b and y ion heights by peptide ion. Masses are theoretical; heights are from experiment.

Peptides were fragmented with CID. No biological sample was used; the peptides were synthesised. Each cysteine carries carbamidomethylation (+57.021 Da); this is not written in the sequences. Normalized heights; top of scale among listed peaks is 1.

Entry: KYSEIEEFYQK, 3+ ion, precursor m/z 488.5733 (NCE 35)
147.113/0.072 <y1>, 219.621/0.003 <y3^2>, 275.171/0.132 <y2>, 292.166/0.075 <b2>, 293.155/0.217 <y4^2>, 311.166/0.232 <b5^2>
357.676/0.247 <y5^2>, 375.687/0.950 <b6^2>, 379.198/0.031 <b3>, 422.198/0.530 <y6^2>, 438.235/0.567 <y3>, 440.208/0.788 <b7^2>
478.740/0.169 <y7^2>, 508.240/0.859 <b4>, 513.743/0.283 <b8^2>, 543.261/0.004 <y8^2>, 585.303/0.778 <y4>, 595.274/0.097 <b9^2>
621.324/0.970 <b5>, 659.304/0.788 <b10^2>, 668.309/0.030 <y10^2>, 714.346/1.000 <y5>, 750.367/0.394 <b6>, 843.388/0.349 <y6>
879.409/0.209 <b7>, 956.472/0.001 <y7>, 1026.478/0.015 <b8>, 1172.547/0.003 <y9>, 1189.541/0.013 <b9>

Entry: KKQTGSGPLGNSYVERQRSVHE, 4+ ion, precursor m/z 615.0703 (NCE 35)
193.132/0.001 <b3^2>, 229.798/0.002 <b7^3>, 236.114/0.001 <y4^2>, 252.465/0.002 <y6^3>, 257.197/0.012 <b2>, 262.149/0.003 <b8^3>
272.166/0.001 <b5^2>, 285.119/0.012 <y2>, 304.498/0.005 <y7^3>, 314.164/0.004 <y5^2>, 315.682/0.004 <b6^2>, 344.193/0.011 <b7^2>
356.865/0.004 <b11^3>, 378.193/0.005 <y6^2>, 380.535/0.002 <y9^3>, 384.188/0.014 <y3>, 385.256/0.011 <b3>, 392.719/0.020 <b8^2>
440.230/0.042 <b13^3>, 449.261/0.040 <b9^2>, 456.244/0.029 <y7^2>, 463.901/0.016 <y11^3>, 471.220/0.008 <y4>, 473.253/0.003 <b14^3>
477.772/0.019 <b10^2>, 486.303/0.013 <b4>, 501.915/0.038 <y12^3>, 516.267/0.005 <b15^3>, 520.922/0.051 <y13^3>, 534.793/0.018 <b11^2>
543.325/0.017 <b5>, 558.617/0.016 <y14^3>, 568.301/0.010 <b16^3>, 570.299/0.037 <y9^2>, 590.968/0.314 <y15^3>, 609.975/0.001 <y16^3>
627.321/0.007 <y5>, 630.357/0.025 <b6>, 638.985/0.027 <y17^3>, 651.831/0.163 <y10^2>, 657.993/0.025 <y18^3>, 663.020/0.014 <b18^3>
687.378/0.077 <b7>, 691.675/0.038 <y19^3>, 692.031/0.038 <b19^3>, 695.347/0.067 <y11^2>, 709.375/0.006 <b14^2>, 725.054/0.018 <b20^3>
734.361/0.032 <y20^3>, 752.369/0.254 <y12^2>, 755.379/0.014 <y6>, 770.740/0.216 <b21^3>, 773.897/0.017 <b15^2>, 777.060/0.206 <y21^3>
780.879/1.000 <y13^2>, 784.431/0.013 <b8>, 837.421/0.256 <y14^2>, 885.948/0.154 <y15^2>, 897.515/0.012 <b9>, 911.481/0.004 <y7>
914.458/0.053 <y16^2>, 954.537/0.012 <b10>, 957.974/0.019 <y17^2>, 986.485/0.024 <y18^2>, 1037.009/0.015 <y19^2>, 1037.543/0.015 <b19^2>
1040.523/0.002 <y8>, 1101.038/0.004 <y20^2>, 1165.086/0.001 <y21^2>, 1546.786/0.001 <b15>, 1560.751/0.001 <y13>

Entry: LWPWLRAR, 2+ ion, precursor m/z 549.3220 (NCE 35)
175.119/0.038 <y1>, 246.156/0.018 <y2>, 258.174/0.006 <y4^2>, 300.171/0.077 <b2>, 351.214/0.014 <y5^2>, 397.223/0.013 <b3>
399.740/1.000 <y6^2>, 402.257/0.030 <y3>, 426.748/0.006 <b6^2>, 462.266/0.034 <b7^2>, 492.780/0.181 <y7^2>, 515.341/0.034 <y4>
583.303/0.005 <b4>, 696.387/0.009 <b5>, 701.421/0.040 <y5>, 798.473/0.300 <y6>, 852.488/0.025 <b6>, 923.525/0.054 <b7>
984.553/0.005 <y7>